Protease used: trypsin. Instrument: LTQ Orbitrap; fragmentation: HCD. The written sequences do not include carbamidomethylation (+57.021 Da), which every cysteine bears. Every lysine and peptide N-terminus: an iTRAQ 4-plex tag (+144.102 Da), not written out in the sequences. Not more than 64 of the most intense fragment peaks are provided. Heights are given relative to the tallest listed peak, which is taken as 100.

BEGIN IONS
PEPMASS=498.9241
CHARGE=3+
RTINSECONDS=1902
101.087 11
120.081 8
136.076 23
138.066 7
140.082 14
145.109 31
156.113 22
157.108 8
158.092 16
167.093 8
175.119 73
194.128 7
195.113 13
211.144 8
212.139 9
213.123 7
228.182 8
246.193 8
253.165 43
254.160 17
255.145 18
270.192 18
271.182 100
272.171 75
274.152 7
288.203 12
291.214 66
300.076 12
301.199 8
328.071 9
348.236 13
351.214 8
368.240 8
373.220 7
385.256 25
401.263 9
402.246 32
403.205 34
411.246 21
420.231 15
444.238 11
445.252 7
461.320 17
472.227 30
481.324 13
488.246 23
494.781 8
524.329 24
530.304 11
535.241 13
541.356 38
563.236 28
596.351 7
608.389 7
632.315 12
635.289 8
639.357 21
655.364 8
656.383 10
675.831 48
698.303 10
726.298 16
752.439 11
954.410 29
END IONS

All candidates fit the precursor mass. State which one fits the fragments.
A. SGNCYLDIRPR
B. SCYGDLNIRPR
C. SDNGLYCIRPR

Answer A: SGNCYLDIRPR. The counts of b and y ions that match are 10 for A, 6 for B and 6 for C.

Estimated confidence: confident
Fragment assignments: 271.182 -> y4²⁺, 272.171 -> y2, 175.119 -> y1, 541.356 -> y4, 403.205 -> b3, 145.109 -> tag ion, 954.410 -> b7, 563.236 -> b4, 524.329 -> y4-NH3, 136.076 -> immonium Y, 639.357 -> y5-NH3, 411.246 -> y3-NH3, 255.145 -> y2-NH3, 270.192 -> int(IR), 254.160 -> y2-H2O, 726.298 -> b5, 158.092 -> y1-NH3, 535.241 -> a4, 632.315 -> y10²⁺, 752.439 -> y6-NH3, 656.383 -> y5, 698.303 -> a5, 157.108 -> y1-H2O